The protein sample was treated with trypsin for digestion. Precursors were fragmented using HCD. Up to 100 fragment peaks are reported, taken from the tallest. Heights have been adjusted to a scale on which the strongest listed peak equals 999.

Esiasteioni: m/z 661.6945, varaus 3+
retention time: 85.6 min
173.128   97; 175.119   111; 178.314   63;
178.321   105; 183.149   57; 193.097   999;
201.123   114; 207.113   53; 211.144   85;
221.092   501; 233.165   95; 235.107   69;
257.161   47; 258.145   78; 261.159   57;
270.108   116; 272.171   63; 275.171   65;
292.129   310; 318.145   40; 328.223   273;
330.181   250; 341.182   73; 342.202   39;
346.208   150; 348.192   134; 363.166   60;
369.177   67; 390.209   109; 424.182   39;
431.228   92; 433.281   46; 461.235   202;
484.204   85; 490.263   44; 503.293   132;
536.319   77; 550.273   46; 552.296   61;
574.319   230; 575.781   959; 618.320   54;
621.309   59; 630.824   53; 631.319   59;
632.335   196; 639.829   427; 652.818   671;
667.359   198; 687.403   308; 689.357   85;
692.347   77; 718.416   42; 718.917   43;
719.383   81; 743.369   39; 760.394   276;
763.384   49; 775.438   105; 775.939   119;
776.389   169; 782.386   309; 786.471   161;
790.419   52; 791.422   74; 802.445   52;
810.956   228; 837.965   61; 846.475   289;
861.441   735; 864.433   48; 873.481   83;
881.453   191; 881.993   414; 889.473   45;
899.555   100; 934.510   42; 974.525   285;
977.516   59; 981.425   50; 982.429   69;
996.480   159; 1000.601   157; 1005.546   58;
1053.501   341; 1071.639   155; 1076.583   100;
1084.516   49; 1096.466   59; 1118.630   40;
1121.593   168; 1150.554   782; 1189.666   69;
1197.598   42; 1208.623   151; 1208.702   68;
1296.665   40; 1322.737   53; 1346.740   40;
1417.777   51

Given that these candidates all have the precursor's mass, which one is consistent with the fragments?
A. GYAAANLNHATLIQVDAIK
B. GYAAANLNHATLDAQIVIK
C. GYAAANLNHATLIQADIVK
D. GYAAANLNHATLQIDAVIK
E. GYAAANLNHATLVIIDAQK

The answer is E, GYAAANLNHATLVIIDAQK. Match counts for b and y ions: 17 for A, 18 for B, 17 for C, 17 for D and 23 for E.

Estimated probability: 0.99
Fragment annotation:
mz,ion
193.10,a_2
221.09,b_2
639.83,b_13-H2O^2
881.99,y_17^2
292.13,b_3
687.40,y_6
846.48,y_16^2
574.32,y_5
810.96,y_15^2
461.24,y_4
786.47,y_7
1000.60,y_9
1071.64,y_10
346.21,y_3
775.94,y_14^2 isotope
775.44,y_14^2
899.56,y_8
873.48,y_17-NH3^2
258.15,y_2-NH3
536.32,y_10^2
1208.70,y_11
275.17,y_2
837.97,y_16-NH3^2
363.17,b_4
1322.74,y_12
802.45,y_15-NH3^2
1084.52,b_11
257.16,y_2-H2O
718.92,y_13^2 isotope
718.42,y_13^2
1197.60,b_12
1296.67,b_13
342.20,IID internal